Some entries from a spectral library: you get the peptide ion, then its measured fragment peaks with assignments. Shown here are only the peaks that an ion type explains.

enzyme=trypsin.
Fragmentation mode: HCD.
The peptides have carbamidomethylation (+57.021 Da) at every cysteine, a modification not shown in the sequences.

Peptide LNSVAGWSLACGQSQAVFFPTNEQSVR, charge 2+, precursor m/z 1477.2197
228.136: 7 = b2, 297.156: 10 = b3-H2O, 315.169: 6 = b3, 489.280: 10 = y4, 732.356: 7 = y6, 930.466: 100 = y8,
1077.532: 42 = y9, 1224.603: 43 = y10, 1225.603: 43 = y10 M+1, 1323.653: 18 = y11, 1394.696: 10 = y12, 1609.776: 12 = y14,
1794.874: 16 = y16, 1795.877: 28 = y16 M+1, 1954.913: 12 = y17, 2025.912: 15 = y18, 2226.038: 16 = y20
How sure: 0.99

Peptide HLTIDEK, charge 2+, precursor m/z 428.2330
84.045: 12 = imm. E-H2O, 84.082: 86 = imm. K-NH3, 86.097: 37 = imm. L/I, 102.056: 13 = imm. E, 110.072: 100 = imm. H, 129.103: 66 = y1-H2O,
130.087: 29 = y1-NH3, 147.113: 42 = y1, 223.156: 42 = a2, 251.150: 51 = b2, 258.145: 38 = y2-H2O, 276.156: 23 = y2,
391.182: 11 = y3, 580.310: 14 = b5, 605.315: 11 = y5
How sure: 0.99

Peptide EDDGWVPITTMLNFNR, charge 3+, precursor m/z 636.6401
159.092: 63 = imm. W, 175.120: 26 = y1, 183.150: 48 = int. PI-CO, 211.145: 22 = int. PI, 215.139: 16 = int. IT, 227.066: 18 = b2-H2O,
244.108: 19 = int. GW, 294.181: 20 = int. PIT-H2O, 312.191: 18 = int. PIT, 342.093: 11 = b3-H2O, 359.134: 17 = int. DGW, 399.115: 13 = b4-H2O,
436.231: 21 = y3, 533.253: 13 = y4-NH3, 550.275: 81 = y4, 575.212: 28 = a5, 585.195: 36 = b5-H2O, 603.205: 21 = b5,
663.358: 100 = y5, 684.264: 17 = b6-H2O, 702.269: 33 = b6, 794.397: 51 = y6, 895.446: 44 = y7, 996.490: 89 = y8
How sure: 0.99

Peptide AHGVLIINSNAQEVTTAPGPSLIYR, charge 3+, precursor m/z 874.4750
209.103: 6 = b2, 258.109: 3 = int. QE, 365.194: 8 = b4, 451.760: 10 = y8 2+, 452.254: 6 = int. PGPSL, 478.280: 11 = b5,
545.803: 5 = b11 2+, 591.360: 19 = b6, 665.843: 5 = b13-NH3 2+, 666.344: 5 = b13-NH3 2+ M+1, 674.358: 8 = b13 2+, 704.446: 11 = b7,
748.430: 4 = y6, 805.455: 9 = y7, 902.510: 100 = y8, 973.552: 13 = y9, 1074.590: 14 = y10, 1090.602: 7 = b11,
1175.646: 15 = y11, 1218.643: 5 = b12, 1274.709: 7 = y12
How sure: 0.99

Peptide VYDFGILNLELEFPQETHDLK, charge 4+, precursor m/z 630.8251
200.140: 15 = int. LN-CO, 215.139: 34 = int. LE-CO, 225.124: 12 = int. LE-H2O, 226.119: 9 = int. PQ, 228.134: 26 = int. LN, 235.108: 17 = int. DF-CO,
235.144: 27 = a2, 243.134: 46 = int. LE, 260.198: 25 = y2, 263.103: 11 = int. DF, 263.137: 9 = b2, 318.181: 9 = int. FGI,
320.125: 22 = int. DFG, 357.176: 11 = int. NLE, 372.177: 11 = int. ELE, 378.167: 12 = b3, 433.206: 11 = int. DFGI, 483.188: 12 = int. YDFG,
484.247: 46 = y8 2+, 512.285: 14 = y4, 557.781: 17 = y9 2+, 582.256: 16 = b5, 613.330: 16 = y5, 667.347: 10 = a6,
695.341: 18 = b6, 708.297: 21 = int. PQETHD, 742.372: 18 = y6, 853.402: 8 = y7-NH3, 870.439: 11 = y7, 967.486: 100 = y8,
1114.553: 26 = y9, 1243.598: 12 = y10, 1356.670: 8 = y11
How sure: 0.99

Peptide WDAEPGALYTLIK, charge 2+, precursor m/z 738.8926
129.102: 12 = y1-H2O, 136.076: 46 = imm. Y, 147.113: 16 = y1, 155.082: 13 = int. PG, 159.092: 95 = imm. W, 226.119: 26 = int. PGA,
302.114: 76 = b2, 339.203: 24 = int. PGAL, 373.151: 49 = b3, 474.330: 18 = y4, 488.298: 13 = y9 2+, 502.267: 12 = int. PGALY,
603.313: 12 = int. PGALYT, 637.391: 13 = y5, 878.538: 11 = y8, 975.588: 100 = y9, 1175.666: 13 = y11
How sure: 0.99